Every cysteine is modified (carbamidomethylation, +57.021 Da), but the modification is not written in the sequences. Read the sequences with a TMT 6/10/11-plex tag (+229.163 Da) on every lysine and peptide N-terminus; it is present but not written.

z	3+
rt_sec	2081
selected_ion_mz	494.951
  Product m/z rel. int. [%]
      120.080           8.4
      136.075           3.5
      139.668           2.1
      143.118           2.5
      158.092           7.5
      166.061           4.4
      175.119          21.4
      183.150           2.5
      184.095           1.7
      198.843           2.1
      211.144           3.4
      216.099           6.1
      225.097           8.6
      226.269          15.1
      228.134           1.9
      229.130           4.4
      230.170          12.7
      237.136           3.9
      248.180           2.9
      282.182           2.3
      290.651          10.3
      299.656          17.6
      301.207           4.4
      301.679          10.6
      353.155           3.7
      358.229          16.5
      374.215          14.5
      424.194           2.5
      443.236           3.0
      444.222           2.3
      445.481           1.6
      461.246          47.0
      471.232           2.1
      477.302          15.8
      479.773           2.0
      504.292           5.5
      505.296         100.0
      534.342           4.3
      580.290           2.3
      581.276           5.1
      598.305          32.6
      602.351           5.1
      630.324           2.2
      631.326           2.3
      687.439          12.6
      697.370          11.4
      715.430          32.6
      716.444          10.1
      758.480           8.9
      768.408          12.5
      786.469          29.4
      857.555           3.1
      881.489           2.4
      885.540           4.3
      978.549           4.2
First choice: AGFPLAVHSGAAR, 0.99
Modified residues: only the fixed ones
Molecular formula: C64[13C]4H108N19[15N]O17
Calculated monoisotopic mass: 1481.8306 Da
Share of listed intensity explained: 85%
Bond coverage: 10 of 12
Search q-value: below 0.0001
Protein's organism: Homo sapiens
Order taken from the database: G10-A12
Peak identities: 505.296 -> b3, 461.246 -> y5, 715.430 -> b5, 598.305 -> y6, 786.469 -> b6, 175.119 -> y1, 299.656 -> y6++, 358.229 -> b2, 477.302 -> a3, 374.215 -> y4, 230.170 -> tag ion, 687.439 -> a5, 768.408 -> y8, 697.370 -> y7, 290.651 -> y6-H2O++, 758.480 -> a6, 225.097 -> int. HS, 120.080 -> F immonium, 158.092 -> y1-NH3, 216.099 -> int. SGA, 581.276 -> y6-NH3, 602.351 -> b4, 229.130 -> y2-NH3, 301.207 -> b1, 885.540 -> b7, 978.549 -> y10, 237.136 -> int. VH, 353.155 -> int. HSGA, 211.144 -> int. PL, 443.236 -> y5-H2O, 183.150 -> int. PL-CO, 881.489 -> y9, 282.182 -> int. PLA, 580.290 -> y6-H2O, 444.222 -> y5-NH3

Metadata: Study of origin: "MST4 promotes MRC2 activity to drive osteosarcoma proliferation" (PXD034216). The sample comes from Homo sapiens. Conditions of this sample: strain: SaOS-2; material: osteosarcoma cells; tmt mix: MST4 overexpression and empty vector control, three replicates each. Enzyme used for proteolysis: trypsin. These are HCD spectra acquired on Orbitrap Fusion.